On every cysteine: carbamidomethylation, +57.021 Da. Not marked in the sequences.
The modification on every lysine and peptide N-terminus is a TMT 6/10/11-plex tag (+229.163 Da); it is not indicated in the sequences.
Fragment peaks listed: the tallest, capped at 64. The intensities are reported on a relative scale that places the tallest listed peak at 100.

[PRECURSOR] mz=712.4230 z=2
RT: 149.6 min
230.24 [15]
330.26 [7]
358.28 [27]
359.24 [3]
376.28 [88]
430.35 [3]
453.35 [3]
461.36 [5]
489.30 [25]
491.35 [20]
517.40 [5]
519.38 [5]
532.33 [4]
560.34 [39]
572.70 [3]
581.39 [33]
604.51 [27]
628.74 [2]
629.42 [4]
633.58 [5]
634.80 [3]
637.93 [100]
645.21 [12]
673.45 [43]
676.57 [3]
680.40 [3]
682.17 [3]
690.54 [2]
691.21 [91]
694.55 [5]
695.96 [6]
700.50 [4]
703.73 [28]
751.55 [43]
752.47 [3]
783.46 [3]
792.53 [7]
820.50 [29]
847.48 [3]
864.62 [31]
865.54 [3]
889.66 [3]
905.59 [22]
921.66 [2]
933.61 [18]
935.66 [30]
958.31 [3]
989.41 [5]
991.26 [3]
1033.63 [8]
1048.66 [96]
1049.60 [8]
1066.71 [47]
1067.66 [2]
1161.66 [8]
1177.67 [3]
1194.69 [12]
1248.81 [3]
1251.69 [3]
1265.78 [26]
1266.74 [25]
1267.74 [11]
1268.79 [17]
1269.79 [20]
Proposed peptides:
1) QMALFLDK (prob. 99%)
Chemical formula: C60[13C]8H112N12[15N]2O16S
Calculated mass: 1422.8311 Da
Precursor mass error: +0.3 ppm
Intensity explained: 58%
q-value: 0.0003
Residues whose order the peaks leave open: none
Peak assignments: 376.28 is y1, 491.35 is y2, 604.51 is y3, 751.55 is y4, 864.62 is y5, 935.66 is y6, 1066.71 is y7, 358.28 is b1, 489.30 is b2, 560.34 is b3, 673.45 is b4, 820.50 is b5, 933.61 is b6, 1048.66 is b7, 847.48 is y5-NH3, 330.26 is a1, 461.36 is a2, 532.33 is a3, 792.53 is a5, 905.59 is a6, 703.73 is precursor-H2O 2+, 752.47 is y4 13C, 865.54 is y5 13C, 1067.66 is y7 13C

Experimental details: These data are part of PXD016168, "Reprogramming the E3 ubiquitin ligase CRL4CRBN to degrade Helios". This one is from Homo sapiens. Recorded for this sample: run type: fraction series; strain: Jurkat; material: cells; health: T-cell acute lymphoblastic leukemia cell line; time: 4 hours; tmt channels: vehicle (DMSO) x3, ALV1 1 µM, ALV2 1 µM; fraction: 22. The digest was prepared with trypsin. Run on Orbitrap Fusion Lumos, fragmented with CID. Fragment tolerance: 0.5 m/z.